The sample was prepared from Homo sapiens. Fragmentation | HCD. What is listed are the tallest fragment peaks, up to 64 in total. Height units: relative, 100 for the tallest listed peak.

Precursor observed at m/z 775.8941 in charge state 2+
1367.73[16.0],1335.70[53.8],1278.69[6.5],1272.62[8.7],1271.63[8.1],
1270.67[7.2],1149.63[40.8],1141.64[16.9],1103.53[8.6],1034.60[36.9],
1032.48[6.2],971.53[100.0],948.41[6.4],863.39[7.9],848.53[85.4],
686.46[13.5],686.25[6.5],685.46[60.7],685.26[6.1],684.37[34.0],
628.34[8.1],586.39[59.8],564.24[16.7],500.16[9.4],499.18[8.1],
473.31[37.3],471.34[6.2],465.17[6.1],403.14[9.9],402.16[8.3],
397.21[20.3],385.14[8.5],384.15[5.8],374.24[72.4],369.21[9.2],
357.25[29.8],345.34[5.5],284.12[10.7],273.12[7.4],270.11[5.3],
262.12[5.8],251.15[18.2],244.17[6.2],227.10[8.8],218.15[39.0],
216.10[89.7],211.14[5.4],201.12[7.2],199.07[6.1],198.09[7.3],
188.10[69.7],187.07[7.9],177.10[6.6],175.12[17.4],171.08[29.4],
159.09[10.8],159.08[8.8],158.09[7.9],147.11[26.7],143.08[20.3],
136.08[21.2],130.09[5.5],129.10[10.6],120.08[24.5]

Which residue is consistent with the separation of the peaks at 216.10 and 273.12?
Delta = 57.02; match: glycine (G) (residue mass 57.02).

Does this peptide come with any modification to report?
No modification to report.

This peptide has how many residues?
The peptide has 14 residues.

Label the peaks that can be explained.
mz,ion
147.11,y1 +K
218.15,y2 +A
374.24,y4 +GV
473.31,y5 +V
586.39,y6 +L
685.46,y7 +V
848.53,y8 +Y
1034.60,y9 +W
1149.63,y10 +D
1335.70,y12 +GE
216.10,b2 +NT
273.12,b3 +G
402.16,b4 +E
129.10,y1-H2O
130.09,y1-NH3
201.12,y2-NH3
198.09,b2-H2O
199.07,b2-NH3
384.15,b4-H2O
385.14,b4-NH3
499.18,b5-H2O
500.16,b5-NH3
685.26,b6-H2O
188.10,a2
159.08,internal TG
187.07,internal GE
403.14,internal TGED
465.17,internal DWY
564.24,internal DWYV
136.08,imm. Y
159.09,imm. W

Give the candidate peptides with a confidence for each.
  NTGEDWYVLVGVAK, probability 99%

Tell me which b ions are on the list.
b2, b3 and b4.

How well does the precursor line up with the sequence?
m/z calculated: 775.8961. Resulting error: -2.6 ppm.

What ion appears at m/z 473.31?
The m/z 473.31 peak is y5, meaning the last 5 residues (VGVAK), charge 1+.